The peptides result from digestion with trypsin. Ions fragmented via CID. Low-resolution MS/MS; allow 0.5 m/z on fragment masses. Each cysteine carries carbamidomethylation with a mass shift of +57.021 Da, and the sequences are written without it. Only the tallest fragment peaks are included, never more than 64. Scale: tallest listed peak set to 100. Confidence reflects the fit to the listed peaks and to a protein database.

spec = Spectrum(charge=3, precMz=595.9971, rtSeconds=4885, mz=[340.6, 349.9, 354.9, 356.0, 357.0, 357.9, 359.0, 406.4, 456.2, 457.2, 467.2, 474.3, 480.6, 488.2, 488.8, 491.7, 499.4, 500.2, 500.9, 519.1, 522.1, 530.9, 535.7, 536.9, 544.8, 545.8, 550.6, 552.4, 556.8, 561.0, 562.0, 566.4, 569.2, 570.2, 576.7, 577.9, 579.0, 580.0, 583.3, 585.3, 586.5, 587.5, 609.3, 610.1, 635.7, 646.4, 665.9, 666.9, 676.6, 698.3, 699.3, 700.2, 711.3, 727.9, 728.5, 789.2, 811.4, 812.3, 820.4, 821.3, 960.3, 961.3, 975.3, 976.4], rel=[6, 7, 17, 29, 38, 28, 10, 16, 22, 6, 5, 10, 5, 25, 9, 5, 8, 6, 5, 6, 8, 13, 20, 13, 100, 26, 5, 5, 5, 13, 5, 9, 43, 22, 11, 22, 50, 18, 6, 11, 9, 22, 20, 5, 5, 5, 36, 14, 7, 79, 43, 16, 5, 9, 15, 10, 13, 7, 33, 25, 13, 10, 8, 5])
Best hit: KYPDLGDWLEIPVLK
Certainty: 0.99
Close rivals: none in contention
Intensity explained: 45%
Bond coverage: 8 of 14
Residues whose order the peaks leave open: K1-L5, P12-L14
Ion assignments: y7 2+ 406.4, y4 456.2, y4 isotope 457.2, b8 2+ 488.2, y8 2+ 499.4, b9-H2O 2+ 535.7, b9 2+ 544.8, y9 2+ 556.8, y5 569.2, y5 isotope 570.2, y10 2+ 585.3, b10 2+ 609.3, b11 2+ 665.9, y6 698.3, b7 789.2, y7 811.4, y7 isotope 812.3, b14 2+ 820.4, b8 975.3, b8 isotope 976.4